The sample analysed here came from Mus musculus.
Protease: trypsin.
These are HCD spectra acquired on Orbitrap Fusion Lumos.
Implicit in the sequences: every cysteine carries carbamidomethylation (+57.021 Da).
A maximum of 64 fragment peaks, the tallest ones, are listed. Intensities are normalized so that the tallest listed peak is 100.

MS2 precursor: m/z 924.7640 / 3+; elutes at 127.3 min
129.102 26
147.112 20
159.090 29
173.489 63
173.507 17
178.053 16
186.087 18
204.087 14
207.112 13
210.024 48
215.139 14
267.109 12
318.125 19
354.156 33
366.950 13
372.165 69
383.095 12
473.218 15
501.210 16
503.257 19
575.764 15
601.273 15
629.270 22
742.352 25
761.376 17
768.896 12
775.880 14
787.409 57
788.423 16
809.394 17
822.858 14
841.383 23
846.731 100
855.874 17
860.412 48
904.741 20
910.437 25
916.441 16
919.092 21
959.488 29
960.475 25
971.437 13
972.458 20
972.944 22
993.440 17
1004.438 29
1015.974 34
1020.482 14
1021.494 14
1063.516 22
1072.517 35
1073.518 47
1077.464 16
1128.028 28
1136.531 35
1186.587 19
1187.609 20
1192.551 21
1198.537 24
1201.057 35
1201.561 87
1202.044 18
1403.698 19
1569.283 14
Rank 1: AYHEQLSVAEITNACFEPANQMVK + a sodium ion in place of a proton (+21.982 Da) (site open) (probable)
Measured neutral mass: 2771.270 Da
Fragment matches: y1-H2O at 129.102 | y1 at 147.112 | a2 at 207.112 | b3-H2O at 354.156 | b3 at 372.165 | a4 at 473.218 | b4 at 501.210 | b10++ at 575.764 | a5 at 601.273 | b5 at 629.270 | b6 at 742.352 | y7 at 787.409 | y22+++ at 846.731 | b8-H2O at 910.437 | y8 at 916.441 | precursor-NH3+++ at 919.092 | y17++ at 972.458 | b17++ at 993.440 | y18++ at 1015.974 | y9 at 1063.516 | y19++ at 1072.517 | b19++ at 1077.464 | y20-NH3++ at 1128.028 | y20++ at 1136.531 | y21-NH3++ at 1192.551 | b21++ at 1198.537 | y21++ at 1201.057 | y21++ 13C at 1201.561